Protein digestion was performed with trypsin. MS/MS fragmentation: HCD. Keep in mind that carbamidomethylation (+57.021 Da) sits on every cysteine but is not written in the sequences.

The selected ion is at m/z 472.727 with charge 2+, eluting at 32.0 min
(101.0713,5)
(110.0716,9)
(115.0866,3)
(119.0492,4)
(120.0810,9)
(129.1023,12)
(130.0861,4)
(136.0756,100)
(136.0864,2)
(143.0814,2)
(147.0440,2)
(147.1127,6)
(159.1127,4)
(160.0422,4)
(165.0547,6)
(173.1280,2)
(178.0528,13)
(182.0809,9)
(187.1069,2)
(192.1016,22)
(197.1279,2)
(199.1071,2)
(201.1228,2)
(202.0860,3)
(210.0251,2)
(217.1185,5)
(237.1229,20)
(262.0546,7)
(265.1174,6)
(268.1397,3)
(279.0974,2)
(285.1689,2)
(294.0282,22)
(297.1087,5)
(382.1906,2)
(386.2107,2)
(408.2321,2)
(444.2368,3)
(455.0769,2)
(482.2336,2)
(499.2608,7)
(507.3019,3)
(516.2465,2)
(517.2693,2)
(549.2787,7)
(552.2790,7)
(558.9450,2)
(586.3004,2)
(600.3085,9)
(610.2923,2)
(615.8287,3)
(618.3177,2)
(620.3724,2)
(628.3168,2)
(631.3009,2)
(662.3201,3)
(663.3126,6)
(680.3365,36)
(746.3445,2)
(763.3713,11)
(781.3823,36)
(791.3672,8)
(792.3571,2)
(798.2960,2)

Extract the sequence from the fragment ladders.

The precursor ion at m/z 472.727 carries charge 2+, so its neutral mass is 943.439 Da.

The y-ion series, read from the C-terminus, with a start of 19.018 (water plus a proton):
y1 182.0809: +163.0631 = Y
y2 297.1087: +115.0278 = D
y4 552.2790: +255.1703 = perhaps R + V (order unknown)
y5 680.3365: +128.0575 = Q
y6 781.3823: +101.0458 = T
Step from the final y ion to the whole peptide (MH+): 163.06 = Y

The b-ion series, read from the N-terminus, with a start of 1.007 (one proton):
b2 265.1174: +264.1101 = perhaps T + Y (order unknown)
b4 549.2787: +284.1613 = perhaps Q + R (order unknown)
b6 763.3713: +214.0926 = perhaps D + V (order unknown)
From the final b ion to the full peptide (MH+, water subtracted): 163.06 = Y

Given the precursor mass, the b ion at 549.2787 and the y ion at 552.2790 break bonds that are 156.10 apart: R
Given the precursor mass, the b ion at 549.2787 and the y ion at 297.1087 break bonds that are 99.07 apart: V

Record: peptide YTQRVDY, matched; mass 943.440 Da, calculated.

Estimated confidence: high
Fragment ions: y1 at 182.08; y2 at 297.11; y4 at 552.28; y5 at 680.34; y6 at 781.38; b2 at 265.12; b4 at 549.28; b6 at 763.37; b6^2 at 382.19; y2-H2O at 279.10; y5-H2O at 662.32; y5-NH3 at 663.31; b6-NH3 at 746.34; a2 at 237.12; QR internal at 285.17; QRVD internal at 499.26; immonium Q at 101.07; immonium Y at 136.08